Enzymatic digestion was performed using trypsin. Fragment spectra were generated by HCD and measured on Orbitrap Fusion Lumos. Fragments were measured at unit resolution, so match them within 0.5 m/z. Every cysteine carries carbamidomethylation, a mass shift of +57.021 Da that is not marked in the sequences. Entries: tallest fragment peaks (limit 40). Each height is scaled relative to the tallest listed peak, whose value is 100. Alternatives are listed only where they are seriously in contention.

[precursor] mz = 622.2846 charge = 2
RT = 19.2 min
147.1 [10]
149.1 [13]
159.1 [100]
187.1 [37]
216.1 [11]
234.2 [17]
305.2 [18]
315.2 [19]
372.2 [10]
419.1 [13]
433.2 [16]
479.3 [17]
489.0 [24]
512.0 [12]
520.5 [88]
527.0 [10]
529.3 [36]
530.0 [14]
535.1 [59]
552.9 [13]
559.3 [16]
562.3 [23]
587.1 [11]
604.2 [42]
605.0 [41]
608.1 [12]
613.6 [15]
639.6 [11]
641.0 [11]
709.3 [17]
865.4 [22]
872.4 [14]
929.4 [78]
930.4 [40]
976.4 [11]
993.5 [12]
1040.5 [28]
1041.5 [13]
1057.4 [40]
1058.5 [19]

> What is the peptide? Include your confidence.
SVQGYM[Oxidation]EQASK (confident, 99%)

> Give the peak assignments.
y1 147.1; y2 234.2; y3 305.2; y4 433.2; y5 562.3; y6 709.3; y7 872.4; y8 929.4; y9 1057.4; y9^2 529.3; b2 187.1; b3 315.2; b4 372.2; y2-H2O 216.1; y9-NH3 1040.5; b9-NH3 993.5; a2 159.1; p-H2O^2 613.6; y8+i 930.4; y9-NH3+i 1041.5; y9+i 1058.5

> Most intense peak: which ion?
At m/z 159.1 the ion is a2, which denotes the first 2 residues (SV), charge 1+, minus CO.

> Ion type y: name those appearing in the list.
y1, y2, y3, y4, y5, y6, y7, y8 and y9.

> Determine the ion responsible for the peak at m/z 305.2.
Peak m/z 305.2 -> y3: the last 3 residues (ASK), charge 1+.

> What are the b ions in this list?
b2, b3 and b4.